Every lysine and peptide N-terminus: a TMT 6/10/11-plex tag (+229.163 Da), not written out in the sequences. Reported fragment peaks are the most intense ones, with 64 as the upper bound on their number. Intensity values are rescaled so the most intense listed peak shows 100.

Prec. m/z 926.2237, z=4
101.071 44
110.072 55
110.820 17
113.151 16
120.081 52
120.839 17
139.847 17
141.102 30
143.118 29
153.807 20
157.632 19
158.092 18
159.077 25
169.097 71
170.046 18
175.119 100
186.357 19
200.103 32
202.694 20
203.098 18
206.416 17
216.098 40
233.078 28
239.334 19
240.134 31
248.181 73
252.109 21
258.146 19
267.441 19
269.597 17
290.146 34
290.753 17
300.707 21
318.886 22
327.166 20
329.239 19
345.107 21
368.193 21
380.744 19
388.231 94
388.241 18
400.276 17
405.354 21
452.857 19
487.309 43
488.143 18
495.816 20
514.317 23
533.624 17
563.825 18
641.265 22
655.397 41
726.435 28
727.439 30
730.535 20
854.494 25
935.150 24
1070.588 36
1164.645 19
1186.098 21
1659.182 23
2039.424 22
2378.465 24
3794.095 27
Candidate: VASPAAQSGAIFMVIENHGASDDRLVSAATDAAAR selected as M+3
How sure: 35%
Next best: VASPAAQSGAIFMVIEN[Deamidated]HGASDDRLVSAATDAAAR selected as M+2 [25%]; none of these [40%]
A deamidated peptide is hard to tell from a heavier isotope of the unmodified one.
Measured neutral mass: 3700.866 Da (M+3 peak)
Ion assignments for the first candidate:
y1 175.119
y4 388.231
b1 329.239
b2 400.276
b3 487.309
b5 655.397
b6 726.435
b7 854.494
y1-17 158.092
int SGA 216.098
int PAA 240.134
int VSA 258.146
int ASPA 327.166
int PAAQ 368.193
imm. Q 101.071
imm. H 110.072
imm. F 120.081
b6+i 727.439

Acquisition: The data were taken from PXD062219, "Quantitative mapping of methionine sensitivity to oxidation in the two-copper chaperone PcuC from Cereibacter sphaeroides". Sample species: Cereibacter sphaeroides. The study asks whether copper-coordinating methionines of the periplasmic copper chaperone PcuC differ in oxidation sensitivity from non-coordinating ones, and whether copper binding changes this. Purified apo or copper-loaded PcuC was oxidised with 18O-labelled hydrogen peroxide over time or labelled with a methionine-specific oxaziridine probe at increasing doses. Per-residue oxidation was quantified by TMT-multiplexed LC-MS/MS in triplicate. Sample details: material: purified recombinant protein (PcuC). Digest: trypsin. Spectra from Q Exactive.